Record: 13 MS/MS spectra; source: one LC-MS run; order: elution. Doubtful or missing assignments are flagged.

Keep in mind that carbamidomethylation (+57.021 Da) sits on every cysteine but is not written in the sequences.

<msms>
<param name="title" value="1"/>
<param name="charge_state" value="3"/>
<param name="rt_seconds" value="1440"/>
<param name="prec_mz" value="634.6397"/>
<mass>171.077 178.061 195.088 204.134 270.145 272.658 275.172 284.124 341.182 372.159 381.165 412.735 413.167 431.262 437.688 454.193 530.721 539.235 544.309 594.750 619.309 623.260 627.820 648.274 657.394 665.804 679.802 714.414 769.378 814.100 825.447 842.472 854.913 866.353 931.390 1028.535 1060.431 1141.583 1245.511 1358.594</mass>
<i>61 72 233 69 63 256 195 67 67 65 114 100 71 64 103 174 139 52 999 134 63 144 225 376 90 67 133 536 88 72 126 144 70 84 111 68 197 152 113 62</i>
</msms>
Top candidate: GHP[Oxidation]GP[Oxidation]P[Oxidation]GP[Oxidation]P[Oxidation]GEQGLP[Oxidation]GVAGK
Estimated confidence: likely
Next best: none in contention
Marked peaks:
y2 204.134
y3 275.172
y5 431.262
y6 544.309
y6(2+) 272.658
y7 657.394
y8 714.414
y9 842.472
y11 1028.535
y12 1141.583
y13(2+) 627.820
y16(2+) 769.378
b2 195.088
b7 648.274
b8(2+) 381.165
b9(2+) 437.688
b10 931.390
b11 1060.431
b11(2+) 530.721
b12(2+) 594.750
b13 1245.511
b13(2+) 623.260
b14 1358.594
b14(2+) 679.802
y9-17 825.447
y13-17(2+) 619.309
b8-18(2+) 372.159
int(P[Oxidation]G) 171.077
int(P[Oxidation]GV) 270.145
int(P[Oxidation]GP[Oxidation]) 284.124
int(GLP[Oxidation]G) 341.182
int(P[Oxidation]P[Oxidation]GE) 413.167
int(P[Oxidation]GP[Oxidation]P[Oxidation]G) 454.193

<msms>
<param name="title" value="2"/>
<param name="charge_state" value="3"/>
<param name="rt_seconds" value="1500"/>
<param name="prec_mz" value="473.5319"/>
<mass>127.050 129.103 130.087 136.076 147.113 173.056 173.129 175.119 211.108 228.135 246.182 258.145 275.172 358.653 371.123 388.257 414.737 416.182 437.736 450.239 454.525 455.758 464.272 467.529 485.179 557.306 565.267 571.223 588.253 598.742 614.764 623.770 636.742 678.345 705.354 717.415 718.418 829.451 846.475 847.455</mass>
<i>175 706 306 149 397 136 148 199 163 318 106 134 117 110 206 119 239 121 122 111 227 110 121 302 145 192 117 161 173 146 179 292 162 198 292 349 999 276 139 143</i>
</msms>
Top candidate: GDASKEDIDTAMK with a calcium ion in place of two protons (+37.947 Da); the site is not settled
Estimated confidence: probable
Next best: none in contention
Marked peaks:
y1 147.113
y4 450.239
y5 565.267
y6 678.345
y11(2+) 623.770
y11(3+) 416.182
y12(3+) 454.525
b2 173.056
b7(2+) 371.123
b9(2+) 485.179
b11(2+) 571.223
b12(2+) 636.742
y1-18 129.103
y1-17 130.087
y11-18(2+) 614.764
prec-18(3+) 467.529

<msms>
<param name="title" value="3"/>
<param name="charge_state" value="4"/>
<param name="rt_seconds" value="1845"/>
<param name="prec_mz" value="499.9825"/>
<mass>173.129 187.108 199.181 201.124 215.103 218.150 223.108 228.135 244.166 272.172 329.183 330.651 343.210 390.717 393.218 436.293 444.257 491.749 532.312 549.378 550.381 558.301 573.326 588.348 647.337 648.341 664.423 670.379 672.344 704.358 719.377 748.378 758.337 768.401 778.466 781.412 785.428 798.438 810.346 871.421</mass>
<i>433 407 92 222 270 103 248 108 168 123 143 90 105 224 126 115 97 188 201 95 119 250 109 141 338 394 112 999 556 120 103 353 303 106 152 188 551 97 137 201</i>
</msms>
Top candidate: no peptide assigned

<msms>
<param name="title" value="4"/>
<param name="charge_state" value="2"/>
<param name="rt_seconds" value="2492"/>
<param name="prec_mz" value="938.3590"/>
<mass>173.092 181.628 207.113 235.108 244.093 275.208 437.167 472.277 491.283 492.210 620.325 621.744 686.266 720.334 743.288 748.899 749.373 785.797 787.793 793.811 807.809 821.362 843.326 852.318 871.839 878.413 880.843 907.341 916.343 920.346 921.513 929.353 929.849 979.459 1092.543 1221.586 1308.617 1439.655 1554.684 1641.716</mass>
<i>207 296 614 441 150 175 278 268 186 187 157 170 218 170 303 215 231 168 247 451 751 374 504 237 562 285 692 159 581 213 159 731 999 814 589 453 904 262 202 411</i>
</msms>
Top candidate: TAENATSGETLEENEAGD plus a calcium ion in place of two protons (+37.947 Da), site not determined
Estimated confidence: possible
Next best: none in contention
Marked peaks:
b2 173.092
y3-18 244.093
prec-18(2+) 929.353
prec-17(2+) 929.849

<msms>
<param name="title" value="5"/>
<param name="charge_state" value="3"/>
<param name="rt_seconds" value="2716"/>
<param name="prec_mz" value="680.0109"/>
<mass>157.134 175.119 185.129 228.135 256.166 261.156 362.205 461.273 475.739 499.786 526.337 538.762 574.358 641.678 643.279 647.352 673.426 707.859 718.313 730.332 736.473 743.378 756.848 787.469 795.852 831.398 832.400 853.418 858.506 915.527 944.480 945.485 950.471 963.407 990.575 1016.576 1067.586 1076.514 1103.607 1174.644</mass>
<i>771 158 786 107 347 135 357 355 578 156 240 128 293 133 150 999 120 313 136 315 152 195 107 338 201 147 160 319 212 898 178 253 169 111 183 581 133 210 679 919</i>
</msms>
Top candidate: KVQVAPLQGS[Phospho]PPLSHEDR
Estimated confidence: probable
Next best: none in contention
PTMs: phosphorylation on S10
Matched intensity: 31%
Order not shown by the fragments: K1-A5, P6-L7, Q8-S10, P12-L13, S14-D17
Marked peaks:
y1 175.119
y5 643.279
y7 853.418
y8 950.471
y8(2+) 475.739
y13(2+) 756.848
b5 526.337
b7 736.473
y10-98 1076.514
y10-98(2+) 538.762
y13-98(2+) 707.859
y14-98(2+) 743.378
b10-98 990.575
prec-98(3+) 647.352

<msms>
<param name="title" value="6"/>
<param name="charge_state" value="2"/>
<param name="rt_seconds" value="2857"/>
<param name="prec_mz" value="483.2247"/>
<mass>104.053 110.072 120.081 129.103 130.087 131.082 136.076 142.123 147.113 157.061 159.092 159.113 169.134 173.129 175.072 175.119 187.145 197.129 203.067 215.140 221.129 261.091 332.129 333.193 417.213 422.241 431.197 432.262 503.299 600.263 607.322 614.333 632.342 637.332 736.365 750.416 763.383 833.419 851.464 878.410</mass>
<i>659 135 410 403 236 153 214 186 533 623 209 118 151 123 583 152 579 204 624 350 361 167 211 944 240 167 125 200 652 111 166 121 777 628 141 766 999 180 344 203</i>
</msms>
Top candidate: SDMEAVWK
Estimated confidence: confident
Next best: none in contention
PTMs: none
Matched intensity: 54%
Order not shown by the fragments: none
Marked peaks:
y1 147.113
y2 333.193
y3 432.262
y4 503.299
y5 632.342
y6 763.383
y7 878.410
b2 203.067
y1-18 129.103
y1-17 130.087
y5-18 614.333
y7-17(2+) 431.197
a2 175.072
int(ME) 261.091
int(MEA) 332.129
M immonium 104.053
W immonium 159.092

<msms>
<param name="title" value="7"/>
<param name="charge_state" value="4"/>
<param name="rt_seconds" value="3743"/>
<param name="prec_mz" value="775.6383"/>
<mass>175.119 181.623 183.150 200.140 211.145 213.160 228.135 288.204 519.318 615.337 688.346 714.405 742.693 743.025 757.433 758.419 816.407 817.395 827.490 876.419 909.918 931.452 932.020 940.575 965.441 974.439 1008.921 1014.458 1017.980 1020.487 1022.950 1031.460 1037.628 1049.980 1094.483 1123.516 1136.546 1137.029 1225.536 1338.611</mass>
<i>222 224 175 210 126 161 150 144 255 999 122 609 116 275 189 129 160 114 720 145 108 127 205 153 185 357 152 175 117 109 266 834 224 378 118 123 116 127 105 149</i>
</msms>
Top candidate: KCLQSAQVDDTKEEEGENPLLVPLEEK picked at isotope +1
Estimated confidence: probable
Next best: none in contention
PTMs: only the fixed ones
Matched intensity: 62%
From protein: pre-rRNA processing protein FTSJ3 (Ftsj3, G3HCU9)
Protein positions: 484-510
Order not shown by the fragments: K1-A6, V8-G16, P23-K27
Marked peaks:
y5 615.337
y6 714.405
y7 827.490
y8 940.575
y9 1037.628
y9(2+) 519.318
b6 688.346
b7 816.407
b16(2+) 909.918
b17(2+) 974.439
b18(2+) 1031.460
b17-18(2+) 965.441
b18-17(2+) 1022.950
int(PL-28) 183.150
int(QV-28) 200.140
int(PL) 211.145
int(LV) 213.160
int(QV) 228.135

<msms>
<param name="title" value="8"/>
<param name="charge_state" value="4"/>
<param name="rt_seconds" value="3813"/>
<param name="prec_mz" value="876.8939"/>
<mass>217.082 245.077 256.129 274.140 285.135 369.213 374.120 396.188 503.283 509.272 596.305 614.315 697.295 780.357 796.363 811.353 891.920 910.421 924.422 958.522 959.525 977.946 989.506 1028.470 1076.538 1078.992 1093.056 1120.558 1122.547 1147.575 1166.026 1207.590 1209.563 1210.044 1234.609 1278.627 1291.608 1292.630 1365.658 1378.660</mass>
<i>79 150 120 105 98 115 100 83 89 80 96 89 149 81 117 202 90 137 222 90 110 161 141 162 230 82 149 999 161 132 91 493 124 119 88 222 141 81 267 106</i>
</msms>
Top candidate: HFPEADVQYSSSTTGDGRPLSTEFN[Deamidated]GSCSLEK
Estimated confidence: likely
Next best: none in contention
Marked peaks:
y7 780.357
y16(2+) 891.920
y18(2+) 977.946
y19(2+) 1028.470
y20(2+) 1078.992
y22(2+) 1166.026
b2 285.135
b6 697.295
b7 796.363
b8 924.422

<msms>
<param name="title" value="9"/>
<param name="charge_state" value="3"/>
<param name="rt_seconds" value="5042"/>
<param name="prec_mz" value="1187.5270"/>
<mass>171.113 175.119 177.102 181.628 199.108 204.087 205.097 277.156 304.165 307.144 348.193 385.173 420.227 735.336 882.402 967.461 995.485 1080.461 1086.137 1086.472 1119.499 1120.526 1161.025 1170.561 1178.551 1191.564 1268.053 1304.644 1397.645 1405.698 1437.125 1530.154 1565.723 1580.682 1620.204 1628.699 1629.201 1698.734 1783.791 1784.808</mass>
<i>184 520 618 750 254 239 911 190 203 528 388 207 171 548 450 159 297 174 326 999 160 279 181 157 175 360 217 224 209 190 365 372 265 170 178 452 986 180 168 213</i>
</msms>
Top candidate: GFVPTGESSYNTGGESYKDADECLLFGEEICK picked at isotope +1
Estimated confidence: probable
Next best: none in contention
PTMs: only the fixed ones
Matched intensity: 54%
Order not shown by the fragments: G1-F2, P4-Y10, N11-K18, D19-D21, E22-L24, G27-E29, C31-K32
Marked peaks:
y2 307.144
y3 420.227
y6 735.336
y7 882.402
y8 995.485
y11 1397.645
y14 1698.734
y22(2+) 1268.053
y29(2+) 1628.699
y29(3+) 1086.137
b2 205.097
b3 304.165
a2 177.102
int(PTGE) 385.173
y29(3+) iso1 1086.472
y29(2+) iso1 1629.201

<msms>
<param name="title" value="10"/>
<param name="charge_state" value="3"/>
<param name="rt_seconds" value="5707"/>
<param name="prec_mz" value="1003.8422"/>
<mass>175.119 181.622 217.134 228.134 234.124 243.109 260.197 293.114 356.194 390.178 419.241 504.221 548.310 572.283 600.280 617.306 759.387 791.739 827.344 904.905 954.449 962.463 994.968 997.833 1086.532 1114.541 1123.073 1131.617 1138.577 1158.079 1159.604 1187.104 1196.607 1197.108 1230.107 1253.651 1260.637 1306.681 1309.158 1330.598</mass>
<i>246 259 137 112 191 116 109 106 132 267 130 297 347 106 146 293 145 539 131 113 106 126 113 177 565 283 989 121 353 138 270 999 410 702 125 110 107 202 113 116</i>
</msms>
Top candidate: NFQNIFPPSPTLHLSN[Deamidated]IPPSVSEDDLK picked at isotope +2
Estimated confidence: possible
Next best: none in contention
Marked peaks:
y2 260.197
y10 1086.532
b3 390.178
b4 504.221
b5 617.306
y22-18(2+) 1187.104
b5-17 600.280
a2 234.124
int(QNI) 356.194

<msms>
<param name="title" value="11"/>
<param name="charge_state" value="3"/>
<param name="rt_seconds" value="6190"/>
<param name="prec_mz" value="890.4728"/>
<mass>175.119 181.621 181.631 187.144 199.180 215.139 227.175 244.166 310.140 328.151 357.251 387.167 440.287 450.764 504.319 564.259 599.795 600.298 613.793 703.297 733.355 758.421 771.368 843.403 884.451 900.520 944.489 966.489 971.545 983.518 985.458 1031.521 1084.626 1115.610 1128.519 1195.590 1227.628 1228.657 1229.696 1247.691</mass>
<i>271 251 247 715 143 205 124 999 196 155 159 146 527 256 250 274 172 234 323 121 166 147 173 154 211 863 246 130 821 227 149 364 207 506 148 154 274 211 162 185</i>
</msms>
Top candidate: TIPYSDKLFEM[Oxidation]VLGSAPYTVPVPK picked at isotope +1
Estimated confidence: likely
Next best: TIP[Oxidation]YSDKLFEMVLGSAPYTVPVPK picked at isotope +1 - unlikely
Same sequence; the site is what is uncertain.
Marked peaks under the best match:
y2 244.166
y4 440.287
y8 900.520
y8(2+) 450.764
y11 1115.610
y22(2+) 1227.628
b2 215.139
a2 187.144

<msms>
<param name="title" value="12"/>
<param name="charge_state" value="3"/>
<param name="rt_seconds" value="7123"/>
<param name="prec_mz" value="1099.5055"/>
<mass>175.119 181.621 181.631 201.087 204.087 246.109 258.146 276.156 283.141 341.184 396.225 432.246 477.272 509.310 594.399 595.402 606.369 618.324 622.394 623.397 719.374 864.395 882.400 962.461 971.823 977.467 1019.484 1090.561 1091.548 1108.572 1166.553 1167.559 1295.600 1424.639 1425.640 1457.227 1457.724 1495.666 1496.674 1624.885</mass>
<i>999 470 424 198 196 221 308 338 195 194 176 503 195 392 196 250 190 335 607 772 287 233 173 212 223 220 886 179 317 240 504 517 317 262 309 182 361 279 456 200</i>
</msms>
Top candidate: SGTIFDNFLITNDEAYAEEFGNETWGVT[Formyl]K
Estimated confidence: possible
Next best: none in contention
Marked peaks:
y2 276.156
y4 432.246
y5 618.324
y6 719.374
y8 962.461
y9 1019.484
y10 1166.553
y11 1295.600
y12 1424.639
y13 1495.666
b3 246.109
b8 882.400
b10 1108.572
y2-18 258.146
b4-18 341.184
b8-18 864.395
b9-18 977.467
b10-18 1090.561
b10-17 1091.548
int(EA) 201.087
y10 iso1 1167.559
y12 iso1 1425.640
y13 iso1 1496.674

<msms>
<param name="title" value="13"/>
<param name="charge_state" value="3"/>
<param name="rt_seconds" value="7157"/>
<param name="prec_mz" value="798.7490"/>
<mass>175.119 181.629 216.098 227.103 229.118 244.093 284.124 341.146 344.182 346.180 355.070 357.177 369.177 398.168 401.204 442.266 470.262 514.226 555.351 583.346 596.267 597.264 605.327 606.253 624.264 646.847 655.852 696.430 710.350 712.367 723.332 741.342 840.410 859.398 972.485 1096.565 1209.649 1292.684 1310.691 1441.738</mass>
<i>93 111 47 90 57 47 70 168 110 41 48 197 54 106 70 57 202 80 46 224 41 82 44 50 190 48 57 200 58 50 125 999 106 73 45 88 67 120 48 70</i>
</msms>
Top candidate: LDQILLN[Deamidated]GNNITMLVPGGEGPEV
Estimated confidence: likely
Next best: LDQILLNGN[Deamidated]NITMLVPGGEGPEV - unlikely; LDQILLNGNN[Deamidated]ITMLVPGGEGPEV - unlikely
Same sequence; the site is what is uncertain.
From protein: U6 snRNA-associated Sm-like protein LSm5 (Lsm5, A0A8C2M8J4)
Protein positions: 69-91
Marked peaks under the best match:
y3 344.182
y4 401.204
y8 741.342
y9 840.410
b2 229.118
b3 357.177
b4 470.262
b5 583.346
b6 696.430
b10 1096.565
b11 1209.649
b12 1310.691
b13 1441.738
y8-18 723.332
b12-18 1292.684
a4 442.266
a5 555.351
int(DQ-28) 216.098
int(PE) 227.103
int(DQ) 244.093
int(EGP) 284.124
int(PGGE) 341.146
int(ITM) 346.180
int(PGGEG) 398.168

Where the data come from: Species sampled: Cricetulus griseus. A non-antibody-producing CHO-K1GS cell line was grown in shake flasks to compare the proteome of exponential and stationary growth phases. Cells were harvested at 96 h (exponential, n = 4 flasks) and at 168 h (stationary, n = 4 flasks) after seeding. Conditions of this sample: strain: CHO-K1GS (non-antibody producing); material: cell pellet; medium: CD FortiCHO with 4 mM L-glutamine; treatment: cycloheximide before harvest; dose: 100 µg/ml for 5 min; time: 96 h (exponential phase). Protease: trypsin. Setup: Orbitrap Eclipse, HCD.